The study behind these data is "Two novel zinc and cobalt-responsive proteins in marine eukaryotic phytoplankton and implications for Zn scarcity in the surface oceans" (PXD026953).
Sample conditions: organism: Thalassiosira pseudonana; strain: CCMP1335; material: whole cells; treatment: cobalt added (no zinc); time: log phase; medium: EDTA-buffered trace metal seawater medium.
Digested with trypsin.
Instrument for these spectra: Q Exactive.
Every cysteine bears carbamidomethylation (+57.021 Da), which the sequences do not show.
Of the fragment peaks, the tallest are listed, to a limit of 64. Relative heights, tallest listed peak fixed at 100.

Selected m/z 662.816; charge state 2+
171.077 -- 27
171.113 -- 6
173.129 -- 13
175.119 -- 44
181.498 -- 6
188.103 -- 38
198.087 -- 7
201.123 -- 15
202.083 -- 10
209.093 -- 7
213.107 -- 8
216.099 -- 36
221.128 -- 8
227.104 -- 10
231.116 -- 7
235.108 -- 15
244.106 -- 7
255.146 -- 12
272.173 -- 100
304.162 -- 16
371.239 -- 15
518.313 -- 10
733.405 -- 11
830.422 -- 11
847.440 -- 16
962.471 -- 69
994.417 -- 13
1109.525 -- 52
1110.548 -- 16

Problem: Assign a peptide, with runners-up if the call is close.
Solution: NTFDNSQFVPR
How sure: very high, 99%
Close rivals: -

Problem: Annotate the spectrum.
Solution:
ion	m/z
y1	175.119
a2	188.103
b2-18	198.087
int. NS	202.083
b2	216.099
y2-17	255.146
y2	272.173
y3	371.239
y4	518.313
y6	733.405
y7-17	830.422
y7	847.440
y8	962.471
y9	1109.525

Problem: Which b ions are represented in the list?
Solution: b2.

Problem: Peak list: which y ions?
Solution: y1, y2, y3, y4, y6, y7, y8 and y9.